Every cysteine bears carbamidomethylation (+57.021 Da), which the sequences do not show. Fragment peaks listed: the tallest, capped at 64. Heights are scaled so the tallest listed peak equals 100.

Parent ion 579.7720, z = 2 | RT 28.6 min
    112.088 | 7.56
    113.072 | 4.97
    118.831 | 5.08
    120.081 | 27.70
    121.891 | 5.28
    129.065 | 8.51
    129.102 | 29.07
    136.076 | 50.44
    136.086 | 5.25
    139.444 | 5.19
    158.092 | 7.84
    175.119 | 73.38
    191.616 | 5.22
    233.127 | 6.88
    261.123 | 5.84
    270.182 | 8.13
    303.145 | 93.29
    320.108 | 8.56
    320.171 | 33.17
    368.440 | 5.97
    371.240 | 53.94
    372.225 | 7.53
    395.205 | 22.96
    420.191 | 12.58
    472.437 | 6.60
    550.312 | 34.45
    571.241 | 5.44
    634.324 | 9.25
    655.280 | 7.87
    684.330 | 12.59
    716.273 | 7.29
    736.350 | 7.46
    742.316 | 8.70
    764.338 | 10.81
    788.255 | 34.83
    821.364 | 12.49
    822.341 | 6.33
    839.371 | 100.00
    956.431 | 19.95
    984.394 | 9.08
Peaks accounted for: y7+ 839.371, b2-NH3+ 303.145, y1+ 175.119, immonium Y 136.076, b2+ 320.171, y3+ 395.205, y7++ 420.191, b7+ 821.364, b6+ 764.338, y6+ 742.316, y5+ 655.280, y1-NH3+ 158.092, immonium R-NH3 112.088, y7-NH3+ 822.341
Call: YRPSMEGYR 0.99
Modified residues: none
Formula: C50H75N15O15S
Intensity explained: 57%
Bond coverage: 6 of 8
Protein match: Catenin delta-1 (CTNND1, O60716)
Protein positions: 241-249
Protein's organism: Homo sapiens
Precursor neutral mass: 1157.529 Da
Order not fixed by the main ion series: Y1-R2, M5-E6

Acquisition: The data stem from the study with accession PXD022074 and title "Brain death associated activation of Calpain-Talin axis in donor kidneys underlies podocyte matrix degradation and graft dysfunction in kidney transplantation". Sample: Homo sapiens. The sample: run type: fraction series; material: kidney cortex biopsy, pooled; fraction: gel slice 08. The proteins underwent trypsin digestion. Acquisition instrument: Q Exactive HF.